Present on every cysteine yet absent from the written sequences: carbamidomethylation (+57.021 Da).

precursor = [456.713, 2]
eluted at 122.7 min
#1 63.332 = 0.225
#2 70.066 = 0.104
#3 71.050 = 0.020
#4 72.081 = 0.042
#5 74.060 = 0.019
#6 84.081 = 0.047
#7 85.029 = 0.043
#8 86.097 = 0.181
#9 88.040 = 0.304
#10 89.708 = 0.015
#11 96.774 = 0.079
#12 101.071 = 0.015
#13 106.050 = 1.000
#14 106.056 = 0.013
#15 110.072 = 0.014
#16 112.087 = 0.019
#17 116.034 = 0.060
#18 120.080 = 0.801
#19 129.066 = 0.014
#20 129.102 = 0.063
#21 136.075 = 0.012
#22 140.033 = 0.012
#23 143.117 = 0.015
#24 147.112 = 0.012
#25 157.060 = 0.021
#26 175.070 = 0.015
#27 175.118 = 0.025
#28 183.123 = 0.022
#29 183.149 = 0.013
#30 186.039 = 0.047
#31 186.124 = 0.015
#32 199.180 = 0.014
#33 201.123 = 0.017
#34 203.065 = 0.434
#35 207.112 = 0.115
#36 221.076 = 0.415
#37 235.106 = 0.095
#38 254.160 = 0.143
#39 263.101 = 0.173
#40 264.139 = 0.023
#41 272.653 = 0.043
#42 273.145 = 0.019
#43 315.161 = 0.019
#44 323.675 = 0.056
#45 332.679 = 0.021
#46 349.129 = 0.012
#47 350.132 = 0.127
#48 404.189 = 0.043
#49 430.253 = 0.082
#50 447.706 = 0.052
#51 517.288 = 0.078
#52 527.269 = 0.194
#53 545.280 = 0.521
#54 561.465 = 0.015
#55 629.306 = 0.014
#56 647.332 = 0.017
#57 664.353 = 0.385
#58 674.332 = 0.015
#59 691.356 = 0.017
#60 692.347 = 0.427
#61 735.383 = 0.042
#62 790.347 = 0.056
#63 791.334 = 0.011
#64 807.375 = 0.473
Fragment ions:
| m/z | ion |
|---|---|
| 106.050 | y1 |
| 120.080 | Imm-F |
| 545.280 | b5 |
| 807.375 | b7 |
| 203.065 | y2-H2O |
| 692.347 | b6 |
| 221.076 | y2 |
| 664.353 | a6 |
| 88.040 | y1-H2O |
| 527.269 | b5-H2O |
| 263.101 | internal FD |
| 254.160 | b2 |
| 350.132 | y3-H2O |
| 207.112 | internal FS-CO |
| 70.066 | Imm-P |
| 235.106 | internal FS |
| 517.288 | a5 |
| 790.347 | b7-NH3 |
| 447.706 | prec-H2O++ |
| 404.189 | b7++ |
| 264.139 | b5-H2O++ |
| 273.145 | b5++ |
| 112.087 | Imm-R-NH3 |
| 674.332 | b6-H2O |
ID: RPGFSFDS 75%
Measured neutral mass: 911.411 Da

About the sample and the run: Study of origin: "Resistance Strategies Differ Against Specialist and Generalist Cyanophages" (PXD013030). The sample: organism: Synechococcus; treatment: cyanophage infection. Proteins were proteolysed with trypsin. Acquired on Q Exactive with HCD.